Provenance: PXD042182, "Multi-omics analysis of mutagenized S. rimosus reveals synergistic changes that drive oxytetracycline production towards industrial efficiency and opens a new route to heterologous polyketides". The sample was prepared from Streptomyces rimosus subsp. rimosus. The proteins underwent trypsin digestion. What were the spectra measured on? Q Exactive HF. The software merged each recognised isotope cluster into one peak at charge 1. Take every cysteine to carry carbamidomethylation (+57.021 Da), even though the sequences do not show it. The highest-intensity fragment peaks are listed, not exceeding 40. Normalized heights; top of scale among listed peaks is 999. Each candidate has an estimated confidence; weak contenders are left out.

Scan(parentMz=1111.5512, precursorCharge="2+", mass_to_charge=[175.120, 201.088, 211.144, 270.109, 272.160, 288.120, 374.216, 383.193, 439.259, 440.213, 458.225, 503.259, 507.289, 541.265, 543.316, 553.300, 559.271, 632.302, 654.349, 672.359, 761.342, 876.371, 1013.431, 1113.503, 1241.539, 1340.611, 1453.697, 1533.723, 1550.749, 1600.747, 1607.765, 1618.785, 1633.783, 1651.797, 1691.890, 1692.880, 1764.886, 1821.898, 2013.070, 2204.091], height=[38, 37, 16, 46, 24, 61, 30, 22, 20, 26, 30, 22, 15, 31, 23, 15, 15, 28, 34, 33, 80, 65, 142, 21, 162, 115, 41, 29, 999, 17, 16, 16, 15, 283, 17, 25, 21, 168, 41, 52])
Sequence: AESIGLTPLVEVHDEEEAQR
Probability correct: 0.99
Next best: none close
Modified residues: none
Elemental formula: C94H152N26O36
Calculated mass: 2221.0863 Da
Error: +0.7 ppm
Share of listed intensity explained: 90%
Bond coverage: 16 of 19
Source protein: Indole-3-glycerol phosphate synthase (trpC2, A0ABY3Z8V8)
Matched peaks:
175.120 y1
374.216 y3
503.259 y4
632.302 y5
761.342 y6
876.371 y7
1013.431 y8
1241.539 y10
1340.611 y11
1453.697 y12
1550.749 y13
1651.797 y14
1764.886 y15
1821.898 y16
201.088 b2
288.120 b3
458.225 b5
672.359 b7
1533.723 y13-NH3
1633.783 y14-H2O
270.109 b3-H2O
383.193 b4-H2O
440.213 b5-H2O
553.300 b6-H2O
654.349 b7-H2O
211.144 int PL
272.160 int GLT
439.259 int PLVE